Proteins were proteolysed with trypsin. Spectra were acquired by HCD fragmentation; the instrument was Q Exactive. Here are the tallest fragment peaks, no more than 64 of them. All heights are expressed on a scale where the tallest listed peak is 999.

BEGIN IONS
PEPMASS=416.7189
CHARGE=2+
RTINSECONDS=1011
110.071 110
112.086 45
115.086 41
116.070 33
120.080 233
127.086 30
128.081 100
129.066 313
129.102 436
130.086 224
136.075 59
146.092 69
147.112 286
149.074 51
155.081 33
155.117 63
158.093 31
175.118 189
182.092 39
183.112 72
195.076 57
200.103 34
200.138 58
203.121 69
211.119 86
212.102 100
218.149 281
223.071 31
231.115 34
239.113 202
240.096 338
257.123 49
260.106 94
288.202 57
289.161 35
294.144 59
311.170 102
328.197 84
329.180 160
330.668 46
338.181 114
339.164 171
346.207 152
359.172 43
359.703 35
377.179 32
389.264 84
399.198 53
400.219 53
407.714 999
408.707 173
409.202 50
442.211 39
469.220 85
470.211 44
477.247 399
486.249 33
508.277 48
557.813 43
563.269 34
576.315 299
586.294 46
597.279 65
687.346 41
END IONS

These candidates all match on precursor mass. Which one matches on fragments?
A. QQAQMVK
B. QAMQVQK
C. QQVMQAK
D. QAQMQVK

C = QQVMQAK. b and y ions that find a matching peak: 3 for A, 2 for B, 6 for C and 2 for D.

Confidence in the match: 0.99
Ion assignments:
* 129.10 = y1-H2O
* 130.09 = y1-NH3
* 147.11 = y1
* 200.10 = int. QA
* 200.14 = y2-H2O
* 203.12 = int. VM-CO
* 218.15 = y2
* 231.12 = int. VM
* 239.11 = b2-H2O
* 240.10 = b2-NH3
* 257.12 = b2
* 260.11 = int. MQ
* 328.20 = a3
* 329.18 = y3-NH3
* 338.18 = b3-H2O
* 339.16 = b3-NH3
* 346.21 = y3
* 359.17 = int. QVM
* 407.71 = precursor-H2O 2+
* 469.22 = b4-H2O
* 477.25 = y4
* 576.32 = y5
* 597.28 = b5-H2O
* 687.35 = y6-NH3